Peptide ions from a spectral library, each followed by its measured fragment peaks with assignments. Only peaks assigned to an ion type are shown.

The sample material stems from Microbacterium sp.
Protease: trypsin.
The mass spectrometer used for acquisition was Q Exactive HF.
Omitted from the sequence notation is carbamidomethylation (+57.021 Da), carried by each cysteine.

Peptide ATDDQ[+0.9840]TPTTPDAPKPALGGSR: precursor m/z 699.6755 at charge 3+
145.0971 (52) a2
155.0816 (39) b2-H2O
169.0968 (7) int AP
171.1134 (12) int LG
173.0922 (56) b2
175.1190 (8) y1
181.0970 (27) int TP-H2O
185.0917 (15) int PD-CO
199.0726 (5) int TD-H2O
199.1073 (21) int TP
203.0661 (7) int DD-CO
213.0872 (24) int PD
217.0826 (16) int TD
226.1550 (27) int PK
231.0614 (26) int DD
231.0966 (10) int Q[+0.9840]T
245.0774 (22) int DQ[+0.9840]
270.1082 (31) b3-H2O
282.1447 (45) int TPT-H2O
284.1231 (15) int PDA
288.1181 (11) b3
300.1552 (15) int TPT
328.1141 (12) int DQ[+0.9840]T-H2O
332.1086 (24) int TDD
346.1241 (12) int DQ[+0.9840]T
360.1046 (18) int DDQ[+0.9840]
376.1922 (12) y4
385.1335 (9) b4-H2O
401.2050 (7) int TPTT
403.1442 (20) b4
461.1489 (18) int TDDQ[+0.9840]
504.1957 (7) a5
509.2721 (8) int PDAPK
514.1771 (12) b5-H2O
532.1866 (9) b5
583.3115 (9) y12^2+
615.2235 (11) b6-H2O
633.2368 (9) b6
657.3672 (65) y7
732.8954 (30) y15^2+
783.4120 (10) y16^2+
785.4592 (9) y8
882.5161 (65) y9
953.5531 (44) y10
1068.5787 (7) y11
1165.6333 (100) y12
1266.6747 (8) y13
1367.7214 (8) y14
1464.7764 (10) y15
Conf.: 0.99

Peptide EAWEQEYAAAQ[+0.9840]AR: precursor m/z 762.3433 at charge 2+
159.0917 (100) Imm-W
175.1190 (23) y1
246.1561 (33) y2
258.1079 (8) int EQ
316.1309 (7) int WE
369.1556 (11) b3-H2O
387.1651 (7) b3
517.2762 (9) y5
588.3104 (27) y6
751.3716 (32) y7
880.4166 (23) y8
1008.4757 (31) y9
1137.5186 (24) y10
Conf.: 0.95

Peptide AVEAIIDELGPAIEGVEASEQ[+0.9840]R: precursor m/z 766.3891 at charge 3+
169.0967 (20) int PA
171.1130 (95) b2
175.1187 (59) y1
201.0860 (16) int EA
226.1182 (23) int GPA
300.1548 (54) b3
304.1613 (17) y2
371.1919 (74) b4
484.2780 (30) b5
591.2768 (30) y5
720.3219 (57) y6
876.4109 (100) y8
1005.4528 (94) y9
1118.5339 (20) y10
1343.6378 (19) y13
Conf.: 0.98

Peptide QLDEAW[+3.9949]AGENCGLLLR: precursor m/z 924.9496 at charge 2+
129.0659 (5) int AG
175.1196 (34) y1
214.1551 (51) a2
224.1405 (6) b2-H2O
225.1228 (16) b2-NH3
242.1501 (15) b2
245.0758 (49) int DE
288.2016 (16) y2
316.1137 (22) int DEA
339.1670 (9) b3-H2O
340.1484 (25) b3-NH3
357.1762 (7) b3
401.2875 (13) y3
468.2099 (16) b4-H2O
469.1924 (21) b4-NH3
486.2229 (6) b4
540.2371 (5) b5-NH3
571.3923 (7) y5
731.4294 (4) y6
845.4623 (23) y7
974.5169 (18) y8
1031.5297 (100) y9
1102.5681 (78) y10
1275.6174 (16) y11-NH3
1292.6354 (56) y11
1363.6654 (31) y12
1492.7373 (7) y13
1607.7506 (31) y14
Conf.: 0.90